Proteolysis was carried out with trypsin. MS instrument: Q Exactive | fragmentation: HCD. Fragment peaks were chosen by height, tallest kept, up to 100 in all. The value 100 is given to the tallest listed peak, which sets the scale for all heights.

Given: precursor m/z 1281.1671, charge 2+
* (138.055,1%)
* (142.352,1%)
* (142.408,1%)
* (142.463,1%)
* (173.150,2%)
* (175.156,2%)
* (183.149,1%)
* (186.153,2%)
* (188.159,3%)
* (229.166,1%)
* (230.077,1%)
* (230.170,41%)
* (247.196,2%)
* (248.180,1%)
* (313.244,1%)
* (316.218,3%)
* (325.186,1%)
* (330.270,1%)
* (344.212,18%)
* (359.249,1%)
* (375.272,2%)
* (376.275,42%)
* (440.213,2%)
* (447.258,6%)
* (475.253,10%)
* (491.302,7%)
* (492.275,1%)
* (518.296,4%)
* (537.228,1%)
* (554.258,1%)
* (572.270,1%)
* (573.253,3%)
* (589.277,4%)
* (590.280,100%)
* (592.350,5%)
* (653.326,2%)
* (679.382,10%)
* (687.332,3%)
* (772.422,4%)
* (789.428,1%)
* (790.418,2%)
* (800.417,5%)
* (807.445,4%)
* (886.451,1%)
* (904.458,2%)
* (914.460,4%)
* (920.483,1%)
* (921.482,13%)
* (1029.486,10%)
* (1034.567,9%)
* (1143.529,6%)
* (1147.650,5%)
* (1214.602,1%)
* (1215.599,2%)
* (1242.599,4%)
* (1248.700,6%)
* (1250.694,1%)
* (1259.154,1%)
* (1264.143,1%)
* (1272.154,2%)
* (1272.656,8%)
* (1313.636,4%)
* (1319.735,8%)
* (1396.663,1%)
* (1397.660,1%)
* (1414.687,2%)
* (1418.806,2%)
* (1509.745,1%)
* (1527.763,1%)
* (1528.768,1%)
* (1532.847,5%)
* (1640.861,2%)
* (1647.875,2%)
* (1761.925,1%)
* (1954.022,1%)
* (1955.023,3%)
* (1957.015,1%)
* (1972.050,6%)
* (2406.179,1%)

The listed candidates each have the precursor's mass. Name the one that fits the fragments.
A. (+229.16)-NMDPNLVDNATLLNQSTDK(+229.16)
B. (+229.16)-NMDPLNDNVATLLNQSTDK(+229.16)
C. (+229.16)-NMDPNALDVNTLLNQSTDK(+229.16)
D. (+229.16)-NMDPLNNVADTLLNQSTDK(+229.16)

The peptide is (+229.16)-NMDPLNDNVATLLNQSTDK(+229.16) (B). Matched b and y fragment ions: 22 for A, 28 for B, 18 for C and 22 for D.

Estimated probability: 0.99
Interpreted peaks: 590.280 is b3, 376.275 is y1, 230.170 is whole tag, 344.212 is b1, 921.482 is y6, 475.253 is b2, 679.382 is y4, 1029.486 is b7, 1034.567 is y7, 1272.656 is p-NH3²⁺, 1319.735 is y10, 491.302 is y2, 1972.050 is y16, 447.258 is a2, 1143.529 is b8, 1248.700 is y9, 592.350 is y3, 1532.847 is y12, 800.417 is b5, 1147.650 is y8, 1242.599 is b9, 1313.636 is b10, 807.445 is y5, 914.460 is b6, 772.422 is a5, 316.218 is a1, 687.332 is b4, 1955.023 is y16-NH3, 573.253 is b3-NH3, 790.418 is y5-NH3, 1418.806 is y11, 1272.154 is p-H2O²⁺, 1414.687 is b11, 1647.875 is y13, 440.213 is int(DPLN), 653.326 is int(PLNDNV), 904.458 is y6-NH3, 1215.599 is a9 iso1, 1640.861 is b13, 1761.925 is y14, 1397.660 is b11-NH3, 325.186 is int(PLN), 1528.768 is b12 iso1, 554.258 is int(PLNDN), 1396.663 is b11-H2O, 1214.602 is a9, 1509.745 is b12-H2O, 1527.763 is b12, 230.077 is int(ND), 359.249 is y1-NH3, 789.428 is y5-H2O, 572.270 is b3-H2O